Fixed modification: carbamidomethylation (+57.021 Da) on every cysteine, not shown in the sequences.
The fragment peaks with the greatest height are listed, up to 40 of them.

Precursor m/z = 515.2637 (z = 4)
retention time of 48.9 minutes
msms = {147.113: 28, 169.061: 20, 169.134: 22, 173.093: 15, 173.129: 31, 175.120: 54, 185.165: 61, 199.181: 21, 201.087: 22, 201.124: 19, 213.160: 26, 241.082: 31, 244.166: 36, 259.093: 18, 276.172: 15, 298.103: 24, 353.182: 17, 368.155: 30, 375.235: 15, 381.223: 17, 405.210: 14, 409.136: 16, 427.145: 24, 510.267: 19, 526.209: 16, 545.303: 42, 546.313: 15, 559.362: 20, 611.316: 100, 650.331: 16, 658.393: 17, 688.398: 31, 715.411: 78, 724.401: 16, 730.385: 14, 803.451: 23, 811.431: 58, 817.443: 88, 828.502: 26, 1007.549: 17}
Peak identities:
y1	147.113
y2	244.166
y3	381.223
y4	510.267
y5	611.316
y6	724.401
y7	811.431
y9	1007.549
b2-H2O	169.061
b3-H2O	298.103
b4-H2O	427.145
int(TEH)	368.155
Sequences that fit: {"EGEEVMFKTPVSITEHPK": 0.90}
PTMs: none | Chemical formula: C91H144N22O30S | Monoisotopic mass: 2057.0139 Da | Precursor error: +5.7 ppm | Explained intensity: 33% | Backbone bonds with an ion: 8 of 17 | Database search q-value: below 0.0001 | Observed mass: 2057.026 Da | Order not fixed by the main ion series: E1-T9, P10-V11

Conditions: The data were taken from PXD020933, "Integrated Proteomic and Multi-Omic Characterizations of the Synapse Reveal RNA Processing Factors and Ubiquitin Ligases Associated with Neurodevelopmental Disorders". Species listed for the study: Homo sapiens and Mus musculus. Experimental condition: strain: hiPSC-derived induced neurons; material: induced neurons; time: 3 weeks; extract: postsynaptic density fraction. Proteins were digested with trypsin. Spectra from Q Exactive, fragmentation method HCD.